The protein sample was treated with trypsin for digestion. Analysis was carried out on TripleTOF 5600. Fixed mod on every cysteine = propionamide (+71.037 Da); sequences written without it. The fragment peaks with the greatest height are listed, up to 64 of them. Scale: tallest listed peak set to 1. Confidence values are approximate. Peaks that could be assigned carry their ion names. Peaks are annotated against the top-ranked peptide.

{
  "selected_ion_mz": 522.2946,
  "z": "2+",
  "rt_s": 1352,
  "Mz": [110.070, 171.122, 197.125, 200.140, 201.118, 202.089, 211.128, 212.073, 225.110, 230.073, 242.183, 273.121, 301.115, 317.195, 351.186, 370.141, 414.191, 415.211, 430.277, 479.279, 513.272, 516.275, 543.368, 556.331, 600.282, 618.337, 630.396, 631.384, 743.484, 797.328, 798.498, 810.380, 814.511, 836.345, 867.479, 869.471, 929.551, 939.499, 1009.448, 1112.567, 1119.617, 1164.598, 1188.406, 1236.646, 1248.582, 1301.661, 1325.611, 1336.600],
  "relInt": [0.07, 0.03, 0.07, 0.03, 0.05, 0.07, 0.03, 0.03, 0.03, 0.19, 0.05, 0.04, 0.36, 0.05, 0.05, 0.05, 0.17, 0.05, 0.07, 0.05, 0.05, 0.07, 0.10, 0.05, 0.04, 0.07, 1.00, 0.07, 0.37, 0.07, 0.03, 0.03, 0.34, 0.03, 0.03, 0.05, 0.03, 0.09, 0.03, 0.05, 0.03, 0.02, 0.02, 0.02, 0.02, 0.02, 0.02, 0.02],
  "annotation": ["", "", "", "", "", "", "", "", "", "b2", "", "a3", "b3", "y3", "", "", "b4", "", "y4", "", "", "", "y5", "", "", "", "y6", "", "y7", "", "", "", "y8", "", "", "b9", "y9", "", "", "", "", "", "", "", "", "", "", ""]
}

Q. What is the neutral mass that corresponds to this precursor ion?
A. A neutral mass of 1042.575 Da follows from (m/z − 1.00728) × 2.

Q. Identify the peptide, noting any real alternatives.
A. NDAISIIAAR
Estimated probability: 99%

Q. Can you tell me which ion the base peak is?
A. The peak at m/z 630.396 belongs to y6, i.e. the last 6 residues (SIIAAR), charge 1+.